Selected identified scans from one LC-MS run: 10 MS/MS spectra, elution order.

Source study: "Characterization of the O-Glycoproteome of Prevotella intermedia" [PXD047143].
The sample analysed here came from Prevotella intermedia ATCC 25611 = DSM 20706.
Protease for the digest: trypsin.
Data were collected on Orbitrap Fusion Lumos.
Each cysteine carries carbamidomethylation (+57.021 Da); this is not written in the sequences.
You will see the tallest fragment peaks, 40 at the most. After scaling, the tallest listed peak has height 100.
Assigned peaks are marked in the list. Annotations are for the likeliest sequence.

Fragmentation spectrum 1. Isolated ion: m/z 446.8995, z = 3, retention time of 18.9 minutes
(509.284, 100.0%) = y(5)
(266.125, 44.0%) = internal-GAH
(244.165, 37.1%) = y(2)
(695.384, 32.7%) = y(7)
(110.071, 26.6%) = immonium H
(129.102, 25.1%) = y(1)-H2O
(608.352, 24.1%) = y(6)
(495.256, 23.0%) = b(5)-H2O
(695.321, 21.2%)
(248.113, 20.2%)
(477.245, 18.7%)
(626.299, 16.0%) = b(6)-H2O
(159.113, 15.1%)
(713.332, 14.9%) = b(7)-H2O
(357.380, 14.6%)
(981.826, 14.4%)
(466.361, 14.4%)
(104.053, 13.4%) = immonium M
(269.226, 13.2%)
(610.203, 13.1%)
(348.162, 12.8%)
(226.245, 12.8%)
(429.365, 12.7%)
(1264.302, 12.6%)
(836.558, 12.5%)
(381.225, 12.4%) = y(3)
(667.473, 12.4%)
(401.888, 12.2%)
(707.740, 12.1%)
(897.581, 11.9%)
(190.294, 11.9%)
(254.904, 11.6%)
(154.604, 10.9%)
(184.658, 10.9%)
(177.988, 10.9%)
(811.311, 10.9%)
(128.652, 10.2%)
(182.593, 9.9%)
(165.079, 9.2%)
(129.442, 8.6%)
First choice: EGKPTMSVGAHPK
Match probability: 90%
Alternatives: -
Mods: none | Calculated mass: 1337.6762 Da | Precursor error: +0.4 ppm | Matched intensity: 51%

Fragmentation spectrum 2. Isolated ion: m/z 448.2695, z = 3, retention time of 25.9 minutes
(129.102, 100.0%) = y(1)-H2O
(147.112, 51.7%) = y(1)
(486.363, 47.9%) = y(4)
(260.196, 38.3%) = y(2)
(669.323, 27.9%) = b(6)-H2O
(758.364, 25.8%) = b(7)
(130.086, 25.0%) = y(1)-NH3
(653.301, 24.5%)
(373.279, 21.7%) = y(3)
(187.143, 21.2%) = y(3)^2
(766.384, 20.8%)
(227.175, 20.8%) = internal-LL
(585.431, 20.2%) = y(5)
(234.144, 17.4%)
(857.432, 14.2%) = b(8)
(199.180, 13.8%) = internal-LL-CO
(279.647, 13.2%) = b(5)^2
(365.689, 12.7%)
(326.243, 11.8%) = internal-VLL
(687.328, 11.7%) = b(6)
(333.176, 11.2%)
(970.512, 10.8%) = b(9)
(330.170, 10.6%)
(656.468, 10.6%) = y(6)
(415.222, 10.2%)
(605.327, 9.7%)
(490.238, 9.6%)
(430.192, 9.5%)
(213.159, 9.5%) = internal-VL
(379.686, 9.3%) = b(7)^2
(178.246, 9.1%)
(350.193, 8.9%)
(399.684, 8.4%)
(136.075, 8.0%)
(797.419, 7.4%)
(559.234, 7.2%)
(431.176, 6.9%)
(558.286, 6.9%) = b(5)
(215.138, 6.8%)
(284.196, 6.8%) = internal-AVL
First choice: AKKDDEAVLLIK
Match probability: 99%
Alternatives: -
Mods: none | Calculated mass: 1341.7868 Da | Precursor error: -0.1 ppm | Matched intensity: 72%

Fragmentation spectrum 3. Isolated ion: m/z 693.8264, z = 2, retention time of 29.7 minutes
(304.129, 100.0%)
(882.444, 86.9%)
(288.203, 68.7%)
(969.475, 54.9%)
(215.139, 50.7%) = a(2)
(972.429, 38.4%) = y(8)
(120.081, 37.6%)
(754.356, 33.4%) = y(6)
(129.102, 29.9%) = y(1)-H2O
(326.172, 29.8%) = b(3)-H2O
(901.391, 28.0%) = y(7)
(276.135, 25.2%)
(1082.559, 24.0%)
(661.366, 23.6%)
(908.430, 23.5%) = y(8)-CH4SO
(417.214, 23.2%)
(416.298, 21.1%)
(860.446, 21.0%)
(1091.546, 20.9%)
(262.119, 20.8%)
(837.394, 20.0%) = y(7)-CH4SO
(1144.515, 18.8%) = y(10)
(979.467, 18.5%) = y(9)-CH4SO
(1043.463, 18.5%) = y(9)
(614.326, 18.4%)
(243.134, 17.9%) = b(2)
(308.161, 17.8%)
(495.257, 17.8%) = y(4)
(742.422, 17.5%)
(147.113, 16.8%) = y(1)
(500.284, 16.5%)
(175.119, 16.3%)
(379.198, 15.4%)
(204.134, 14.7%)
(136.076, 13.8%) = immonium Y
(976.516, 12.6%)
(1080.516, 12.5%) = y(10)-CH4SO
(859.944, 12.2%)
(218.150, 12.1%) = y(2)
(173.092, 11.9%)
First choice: ELTAAM[Oxidation]MQNYAK
Match probability: 98%
Alternatives: -
Mods: oxidation on M6 | Calculated mass: 1385.6319 Da | Precursor error: +4.6 ppm | Matched intensity: 37%
Likely interfering peptide: KGGFVSQANVDSFKNPDIR, 3+, precursor 693.69. Ions: y(1) 175.119, y(2) 288.203, y(4) 500.284, y(5) 614.326, y(6) 742.422, y(8) 976.516, y(9) 1091.546

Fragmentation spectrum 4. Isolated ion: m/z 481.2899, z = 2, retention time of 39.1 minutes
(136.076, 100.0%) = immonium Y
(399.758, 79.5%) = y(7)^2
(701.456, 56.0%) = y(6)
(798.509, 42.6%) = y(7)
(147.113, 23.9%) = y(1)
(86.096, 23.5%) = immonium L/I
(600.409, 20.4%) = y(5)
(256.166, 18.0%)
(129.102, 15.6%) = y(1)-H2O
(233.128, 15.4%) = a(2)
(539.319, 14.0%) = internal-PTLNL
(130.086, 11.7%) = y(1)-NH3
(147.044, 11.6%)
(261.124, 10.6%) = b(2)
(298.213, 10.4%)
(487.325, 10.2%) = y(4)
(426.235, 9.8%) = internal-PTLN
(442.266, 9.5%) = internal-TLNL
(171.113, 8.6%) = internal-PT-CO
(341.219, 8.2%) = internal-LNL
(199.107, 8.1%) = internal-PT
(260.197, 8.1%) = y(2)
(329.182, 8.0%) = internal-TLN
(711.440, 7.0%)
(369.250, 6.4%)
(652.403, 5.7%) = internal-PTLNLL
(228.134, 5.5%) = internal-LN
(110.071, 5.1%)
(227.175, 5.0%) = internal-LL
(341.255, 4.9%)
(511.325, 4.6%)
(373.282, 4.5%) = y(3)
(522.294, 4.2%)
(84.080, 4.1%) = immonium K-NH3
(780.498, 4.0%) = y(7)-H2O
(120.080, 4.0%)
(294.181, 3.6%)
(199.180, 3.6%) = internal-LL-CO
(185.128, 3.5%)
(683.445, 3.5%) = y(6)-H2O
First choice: YPTLNLLK
Match probability: 99%
Alternatives: -
Mods: none | Calculated mass: 960.5644 Da | Precursor error: +0.9 ppm | Matched intensity: 86%

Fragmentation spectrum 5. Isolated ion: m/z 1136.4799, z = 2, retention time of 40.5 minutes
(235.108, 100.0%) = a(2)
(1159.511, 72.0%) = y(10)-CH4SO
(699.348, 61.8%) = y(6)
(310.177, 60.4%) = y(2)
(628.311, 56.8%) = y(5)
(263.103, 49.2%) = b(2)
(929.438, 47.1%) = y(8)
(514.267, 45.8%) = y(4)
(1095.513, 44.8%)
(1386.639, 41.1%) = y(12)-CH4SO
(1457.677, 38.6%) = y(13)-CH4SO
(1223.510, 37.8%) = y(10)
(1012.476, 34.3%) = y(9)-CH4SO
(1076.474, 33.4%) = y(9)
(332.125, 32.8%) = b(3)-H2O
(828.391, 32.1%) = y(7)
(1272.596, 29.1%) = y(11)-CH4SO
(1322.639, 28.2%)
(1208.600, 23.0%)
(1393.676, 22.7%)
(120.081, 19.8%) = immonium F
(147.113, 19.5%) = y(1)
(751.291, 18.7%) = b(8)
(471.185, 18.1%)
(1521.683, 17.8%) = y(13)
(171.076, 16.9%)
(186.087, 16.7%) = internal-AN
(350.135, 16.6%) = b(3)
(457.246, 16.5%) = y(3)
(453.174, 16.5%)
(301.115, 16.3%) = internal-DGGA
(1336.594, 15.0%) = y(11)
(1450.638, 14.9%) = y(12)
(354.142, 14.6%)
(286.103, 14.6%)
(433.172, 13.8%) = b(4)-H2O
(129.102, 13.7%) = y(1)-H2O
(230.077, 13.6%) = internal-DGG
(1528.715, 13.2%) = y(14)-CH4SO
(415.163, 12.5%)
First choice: DFSTDGGAANIM[Oxidation]M[Oxidation]TEANGFYK
Match probability: 99%
Alternatives: -
Mods: oxidation on M12 and oxidation on M13 | Calculated mass: 2270.9460 Da | Precursor error: -0.3 ppm | Matched intensity: 82%

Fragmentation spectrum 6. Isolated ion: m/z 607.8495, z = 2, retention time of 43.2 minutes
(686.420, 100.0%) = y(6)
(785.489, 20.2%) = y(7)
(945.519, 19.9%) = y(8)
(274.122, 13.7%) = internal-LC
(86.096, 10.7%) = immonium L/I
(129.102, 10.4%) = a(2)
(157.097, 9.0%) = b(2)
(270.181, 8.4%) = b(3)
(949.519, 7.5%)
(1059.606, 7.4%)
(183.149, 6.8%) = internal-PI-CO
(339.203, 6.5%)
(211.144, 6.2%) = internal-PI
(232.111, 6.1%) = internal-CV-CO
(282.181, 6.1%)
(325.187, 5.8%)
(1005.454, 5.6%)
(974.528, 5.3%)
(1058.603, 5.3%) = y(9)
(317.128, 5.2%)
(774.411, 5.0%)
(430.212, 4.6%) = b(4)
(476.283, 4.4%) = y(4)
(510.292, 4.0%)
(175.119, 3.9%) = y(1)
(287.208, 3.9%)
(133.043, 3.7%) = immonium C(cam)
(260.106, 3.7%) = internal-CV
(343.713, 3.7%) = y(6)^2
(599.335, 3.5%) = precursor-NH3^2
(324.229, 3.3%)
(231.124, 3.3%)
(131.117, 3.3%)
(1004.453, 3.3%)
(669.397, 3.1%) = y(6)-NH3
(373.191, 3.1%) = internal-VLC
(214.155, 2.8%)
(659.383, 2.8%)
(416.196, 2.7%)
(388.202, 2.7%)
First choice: GVLCVPITLSR
Match probability: 99%
Alternatives: -
Mods: only the fixed ones | Calculated mass: 1213.6853 Da | Precursor error: -0.7 ppm | Matched intensity: 74%

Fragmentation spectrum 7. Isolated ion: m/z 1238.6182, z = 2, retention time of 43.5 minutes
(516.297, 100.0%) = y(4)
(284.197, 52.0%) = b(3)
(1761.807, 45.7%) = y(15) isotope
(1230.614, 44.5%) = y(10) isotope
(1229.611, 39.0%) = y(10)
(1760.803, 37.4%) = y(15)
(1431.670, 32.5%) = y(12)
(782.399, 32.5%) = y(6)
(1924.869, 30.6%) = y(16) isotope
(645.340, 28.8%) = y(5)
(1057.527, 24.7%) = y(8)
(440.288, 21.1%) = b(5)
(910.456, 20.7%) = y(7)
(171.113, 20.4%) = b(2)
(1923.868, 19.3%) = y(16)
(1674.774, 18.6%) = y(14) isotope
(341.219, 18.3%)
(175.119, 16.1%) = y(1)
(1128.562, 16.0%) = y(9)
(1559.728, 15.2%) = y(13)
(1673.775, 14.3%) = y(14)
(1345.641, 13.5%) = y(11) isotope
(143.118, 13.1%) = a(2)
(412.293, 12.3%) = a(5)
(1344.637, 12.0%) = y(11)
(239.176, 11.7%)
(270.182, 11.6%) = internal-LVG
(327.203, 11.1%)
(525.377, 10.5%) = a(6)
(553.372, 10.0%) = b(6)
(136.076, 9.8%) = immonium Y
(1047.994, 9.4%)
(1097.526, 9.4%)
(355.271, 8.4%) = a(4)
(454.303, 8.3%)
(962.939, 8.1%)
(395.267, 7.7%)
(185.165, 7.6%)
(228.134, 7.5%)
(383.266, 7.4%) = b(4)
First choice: GILVGLYSNQSDTAFQHEPMLR
Match probability: 99%
Alternatives: -
Mods: none | Calculated mass: 2475.2216 Da | Precursor error: +0.1 ppm | Matched intensity: 88%

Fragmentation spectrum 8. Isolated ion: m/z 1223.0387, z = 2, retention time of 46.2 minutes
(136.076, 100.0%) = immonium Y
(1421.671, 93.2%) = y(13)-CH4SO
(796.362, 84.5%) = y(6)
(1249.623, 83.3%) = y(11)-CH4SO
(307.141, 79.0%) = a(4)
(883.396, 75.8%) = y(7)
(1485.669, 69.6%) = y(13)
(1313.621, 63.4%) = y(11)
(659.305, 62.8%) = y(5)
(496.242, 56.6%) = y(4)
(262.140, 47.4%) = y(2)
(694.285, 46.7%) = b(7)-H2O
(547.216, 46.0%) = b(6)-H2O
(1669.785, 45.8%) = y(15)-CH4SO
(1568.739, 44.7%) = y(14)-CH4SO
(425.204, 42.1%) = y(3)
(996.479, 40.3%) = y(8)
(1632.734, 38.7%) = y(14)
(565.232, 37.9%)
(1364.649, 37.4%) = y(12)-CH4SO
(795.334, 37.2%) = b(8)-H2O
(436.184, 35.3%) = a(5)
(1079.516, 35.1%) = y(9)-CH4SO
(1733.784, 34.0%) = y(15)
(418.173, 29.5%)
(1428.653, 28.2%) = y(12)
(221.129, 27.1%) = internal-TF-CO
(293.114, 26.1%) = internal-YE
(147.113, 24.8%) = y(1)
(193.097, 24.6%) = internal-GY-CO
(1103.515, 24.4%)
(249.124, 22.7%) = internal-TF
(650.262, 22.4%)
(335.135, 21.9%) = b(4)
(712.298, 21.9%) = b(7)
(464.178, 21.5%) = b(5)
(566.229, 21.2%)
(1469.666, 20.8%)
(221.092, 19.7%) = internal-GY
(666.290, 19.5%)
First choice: GGGYETFTFGDGLM[Oxidation]LSHYAYDK
Match probability: 99%
Alternatives: -
Mods: oxidation on M14 | Calculated mass: 2444.0631 Da | Precursor error: -0.1 ppm | Matched intensity: 90%

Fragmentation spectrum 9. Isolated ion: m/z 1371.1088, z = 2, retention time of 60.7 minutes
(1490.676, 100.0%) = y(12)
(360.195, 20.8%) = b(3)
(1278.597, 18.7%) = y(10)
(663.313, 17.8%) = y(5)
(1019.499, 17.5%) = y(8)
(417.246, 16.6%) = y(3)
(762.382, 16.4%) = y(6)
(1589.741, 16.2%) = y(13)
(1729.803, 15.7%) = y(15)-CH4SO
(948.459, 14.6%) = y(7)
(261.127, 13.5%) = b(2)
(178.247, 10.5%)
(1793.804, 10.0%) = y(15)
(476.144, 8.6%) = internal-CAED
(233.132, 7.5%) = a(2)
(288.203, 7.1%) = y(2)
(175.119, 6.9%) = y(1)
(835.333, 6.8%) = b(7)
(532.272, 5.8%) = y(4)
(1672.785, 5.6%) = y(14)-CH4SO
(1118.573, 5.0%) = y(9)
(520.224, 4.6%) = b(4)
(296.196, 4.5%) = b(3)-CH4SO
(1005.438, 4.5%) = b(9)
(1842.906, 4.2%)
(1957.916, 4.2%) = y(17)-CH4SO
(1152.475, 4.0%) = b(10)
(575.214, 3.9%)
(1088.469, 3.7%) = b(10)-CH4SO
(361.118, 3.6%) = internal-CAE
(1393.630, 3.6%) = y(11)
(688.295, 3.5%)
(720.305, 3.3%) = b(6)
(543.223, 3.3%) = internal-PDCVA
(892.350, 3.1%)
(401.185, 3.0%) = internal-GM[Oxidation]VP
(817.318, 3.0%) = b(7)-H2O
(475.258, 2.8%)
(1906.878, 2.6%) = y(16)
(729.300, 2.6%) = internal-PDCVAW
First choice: M[Oxidation]LVCAEDLGM[Oxidation]VPDCVAWVMDELR
Match probability: 99%
Alternatives: -
Mods: oxidation on M1 and oxidation on M10 | Calculated mass: 2740.2039 Da | Precursor error: -0.3 ppm | Matched intensity: 93%

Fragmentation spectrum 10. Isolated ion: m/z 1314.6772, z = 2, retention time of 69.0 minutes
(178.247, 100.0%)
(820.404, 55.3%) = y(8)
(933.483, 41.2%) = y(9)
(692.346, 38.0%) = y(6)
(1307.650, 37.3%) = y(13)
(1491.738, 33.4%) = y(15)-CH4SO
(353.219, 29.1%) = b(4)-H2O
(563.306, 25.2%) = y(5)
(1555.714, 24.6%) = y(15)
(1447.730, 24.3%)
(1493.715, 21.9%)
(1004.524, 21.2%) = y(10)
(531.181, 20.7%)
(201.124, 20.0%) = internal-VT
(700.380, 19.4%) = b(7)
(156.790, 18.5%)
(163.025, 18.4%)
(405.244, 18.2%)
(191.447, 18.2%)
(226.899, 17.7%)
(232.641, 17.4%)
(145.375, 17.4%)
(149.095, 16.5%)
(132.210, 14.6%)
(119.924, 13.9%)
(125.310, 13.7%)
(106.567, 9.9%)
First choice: GIVTLDTFLLTM[Oxidation]AMTALGAETSIDK
Match probability: 85%
Alternatives: -
Mods: oxidation on M12 | Calculated mass: 2627.3438 Da | Precursor error: -1.5 ppm | Matched intensity: 49%